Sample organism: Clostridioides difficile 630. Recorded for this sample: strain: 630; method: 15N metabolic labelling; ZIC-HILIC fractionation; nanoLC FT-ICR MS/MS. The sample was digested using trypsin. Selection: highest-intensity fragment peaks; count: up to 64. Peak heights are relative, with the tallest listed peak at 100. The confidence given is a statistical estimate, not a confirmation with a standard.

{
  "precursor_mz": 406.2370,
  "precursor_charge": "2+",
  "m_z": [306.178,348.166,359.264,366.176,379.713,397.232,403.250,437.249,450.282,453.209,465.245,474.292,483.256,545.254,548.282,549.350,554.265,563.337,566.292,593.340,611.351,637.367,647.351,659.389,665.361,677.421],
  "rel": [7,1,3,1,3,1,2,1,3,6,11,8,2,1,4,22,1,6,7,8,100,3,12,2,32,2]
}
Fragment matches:
y5++: 306.178
y3: 359.264
internal LHD: 366.176
p-H2O++: 397.232
b4: 453.209
internal HDLV: 465.245
y4: 474.292
b5-H2O: 548.282
b5: 566.292
y5-H2O: 593.340
y5: 611.351
a6: 637.367
b6-H2O: 647.351
b6: 665.361
Best candidate: SLHDLVK (confident)
PTMs: none | Formula: C36H62N10O11 | Monoisotopic mass: 810.4600 Da | Mass error: -0.6 ppm | Explained intensity: 81% | Bond coverage: 5 of 6 | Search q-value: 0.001 | Neutral mass: 810.459 Da